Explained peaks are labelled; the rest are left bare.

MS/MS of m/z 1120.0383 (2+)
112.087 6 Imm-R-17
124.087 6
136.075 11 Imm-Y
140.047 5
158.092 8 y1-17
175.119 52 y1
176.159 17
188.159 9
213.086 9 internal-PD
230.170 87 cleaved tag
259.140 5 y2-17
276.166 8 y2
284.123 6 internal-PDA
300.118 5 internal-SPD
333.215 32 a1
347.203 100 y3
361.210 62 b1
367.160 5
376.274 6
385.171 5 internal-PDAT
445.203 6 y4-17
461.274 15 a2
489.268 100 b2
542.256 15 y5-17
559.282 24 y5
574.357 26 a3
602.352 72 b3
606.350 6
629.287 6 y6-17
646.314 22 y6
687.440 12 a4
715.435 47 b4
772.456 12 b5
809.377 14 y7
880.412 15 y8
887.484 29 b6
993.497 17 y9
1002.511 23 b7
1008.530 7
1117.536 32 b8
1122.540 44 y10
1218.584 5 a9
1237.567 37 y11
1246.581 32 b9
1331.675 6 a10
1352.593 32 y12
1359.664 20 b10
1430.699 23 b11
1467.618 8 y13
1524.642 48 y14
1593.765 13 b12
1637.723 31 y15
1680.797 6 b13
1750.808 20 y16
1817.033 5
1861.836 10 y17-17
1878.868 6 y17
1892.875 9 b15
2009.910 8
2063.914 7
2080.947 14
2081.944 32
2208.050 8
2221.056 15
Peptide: (+229.16)-MQLLGDDDELAYSPDATR - 99%
Modifications: a TMT 6/10/11-plex tag on the N-terminus; Formula: C92[13C]4H152N23[15N]O35S; Precursor error: -2.5 ppm

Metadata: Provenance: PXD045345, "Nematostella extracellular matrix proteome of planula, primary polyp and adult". This sample is of Nematostella vectensis origin. Recorded for this sample: material: decellularized mesoglea (extracellular matrix). The enzyme used for digestion was trypsin. Instrument for these spectra: Q Exactive.